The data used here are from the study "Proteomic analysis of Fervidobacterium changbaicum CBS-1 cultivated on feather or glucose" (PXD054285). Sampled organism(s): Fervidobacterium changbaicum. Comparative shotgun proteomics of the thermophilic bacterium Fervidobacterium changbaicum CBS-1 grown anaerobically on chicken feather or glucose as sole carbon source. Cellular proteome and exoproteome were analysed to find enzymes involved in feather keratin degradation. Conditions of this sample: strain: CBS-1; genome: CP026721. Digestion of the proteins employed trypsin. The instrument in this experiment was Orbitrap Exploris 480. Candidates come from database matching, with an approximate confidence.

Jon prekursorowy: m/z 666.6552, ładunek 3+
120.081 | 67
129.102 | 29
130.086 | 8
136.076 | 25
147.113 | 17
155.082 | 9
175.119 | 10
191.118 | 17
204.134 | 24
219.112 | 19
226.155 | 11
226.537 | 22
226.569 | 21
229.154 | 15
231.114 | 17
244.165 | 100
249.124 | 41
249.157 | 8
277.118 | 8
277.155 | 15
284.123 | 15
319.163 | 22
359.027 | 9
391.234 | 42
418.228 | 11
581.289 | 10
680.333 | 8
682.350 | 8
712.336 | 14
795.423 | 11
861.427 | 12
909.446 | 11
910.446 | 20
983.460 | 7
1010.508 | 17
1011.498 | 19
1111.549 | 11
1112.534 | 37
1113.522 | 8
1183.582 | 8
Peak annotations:
147.11	y_1
204.13	y_2
319.16	y_3
418.23	y_4
581.29	y_5
712.34	y_6
983.46	y_9
861.43	y_16(2+)
277.12	b_2
129.10	y_1-H2O
130.09	y_1-NH3
249.12	a_2
284.12	internal PGE
120.08	imm(F)
136.08	imm(Y)
Candidates:
1. EFPGEVKVEGDVMYVN(deam)GK: fairly confident
Share of listed intensity explained: 39%
Backbone bonds with an ion: 8 of 17
Species: Fervidobacterium changbaicum
Stretches of unproven order: E1-F2, P3-E9, G10-V12